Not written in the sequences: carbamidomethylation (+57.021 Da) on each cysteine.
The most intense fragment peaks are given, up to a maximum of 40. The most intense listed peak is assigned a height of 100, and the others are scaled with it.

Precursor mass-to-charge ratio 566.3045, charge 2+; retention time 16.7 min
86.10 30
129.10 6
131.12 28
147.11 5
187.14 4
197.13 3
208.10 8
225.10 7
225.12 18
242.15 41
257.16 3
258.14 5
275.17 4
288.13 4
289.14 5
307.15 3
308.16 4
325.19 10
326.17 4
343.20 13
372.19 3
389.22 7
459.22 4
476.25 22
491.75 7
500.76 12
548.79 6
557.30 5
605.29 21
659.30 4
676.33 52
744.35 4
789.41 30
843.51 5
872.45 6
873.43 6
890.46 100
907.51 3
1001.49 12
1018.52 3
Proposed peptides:
- LQTLAESNQK - high
PTMs: none
Chemical formula: C47H82N14O18
Calculated monoisotopic mass: 1130.5932 Da
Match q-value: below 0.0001
From protein: Transmembrane protein (TGME49_212300, S8G5E3)
Position in protein: 197-206
Protein's organism: Toxoplasma gondii
Neutral mass: 1130.594 Da
Order not fixed by the main ion series: none
Peaks accounted for:
86.10 30 L/I immonium
129.10 6 y1-H2O
131.12 28 n/a
147.11 5 y1
187.14 4 n/a
197.13 3 n/a
208.10 8 n/a
225.10 7 n/a
225.12 18 b2-NH3
242.15 41 b2
257.16 3 y2-H2O
258.14 5 y2-NH3
275.17 4 y2
288.13 4 n/a
289.14 5 n/a
307.15 3 n/a
308.16 4 n/a
325.19 10 b3-H2O
326.17 4 b3-NH3
343.20 13 b3
372.19 3 y3-NH3
389.22 7 y3
459.22 4 y4-NH3
476.25 22 y4
491.75 7 n/a
500.76 12 y9-H2O²⁺
548.79 6 n/a
557.30 5 p-H2O²⁺
605.29 21 y5
659.30 4 y6-NH3
676.33 52 y6
744.35 4 n/a
789.41 30 y7
843.51 5 n/a
872.45 6 y8-H2O
873.43 6 y8-NH3
890.46 100 y8
907.51 3 n/a
1001.49 12 y9-NH3
1018.52 3 y9

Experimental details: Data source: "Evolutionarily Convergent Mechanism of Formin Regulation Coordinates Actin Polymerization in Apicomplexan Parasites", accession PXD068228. The sample was obtained from Toxoplasma gondii ME49. Sample details: strain: ME49; extract: in-gel tryptic digest. The peptides come from proteins digested with trypsin. The measurements were made on Orbitrap Eclipse.